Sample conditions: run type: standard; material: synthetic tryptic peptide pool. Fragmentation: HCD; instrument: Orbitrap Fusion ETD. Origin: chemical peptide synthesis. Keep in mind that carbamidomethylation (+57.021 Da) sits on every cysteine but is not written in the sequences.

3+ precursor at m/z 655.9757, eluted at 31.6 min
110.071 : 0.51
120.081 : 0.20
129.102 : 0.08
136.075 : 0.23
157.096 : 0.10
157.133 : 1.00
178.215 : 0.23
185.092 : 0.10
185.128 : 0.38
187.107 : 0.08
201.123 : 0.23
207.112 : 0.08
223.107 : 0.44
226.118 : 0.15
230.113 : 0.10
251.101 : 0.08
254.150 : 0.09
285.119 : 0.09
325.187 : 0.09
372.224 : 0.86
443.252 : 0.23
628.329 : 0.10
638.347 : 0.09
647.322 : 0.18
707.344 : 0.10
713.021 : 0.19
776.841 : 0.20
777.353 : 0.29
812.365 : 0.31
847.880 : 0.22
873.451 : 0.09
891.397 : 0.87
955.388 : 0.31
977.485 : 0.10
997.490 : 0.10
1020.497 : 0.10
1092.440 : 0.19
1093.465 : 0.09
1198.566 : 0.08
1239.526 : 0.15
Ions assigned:
157.133  a2
891.397  y17^2+
110.071  imm. H
185.128  b2
812.365  y15^2+
955.388  y9
777.353  y14^2+ isotope
201.123  int. IS
847.880  y16^2+
120.081  imm. F
776.841  y14^2+
1092.440  y10
1239.526  y11
230.113  int. SAA
285.119  y2
254.150  b3-H2O
325.187  b4-H2O
Matches:
1) AISAAAEIFHGNAQNDAHE (prob. 90%)
Modified residues: none | Chemical formula: C83H124N26O30 | Theoretical neutral mass: 1964.8977 Da | Observed mass: 1964.905 Da | Specificity: one end was not made by the enzyme | Order taken from the database: A1-I2, A6-I8, G11-A17, H18-E19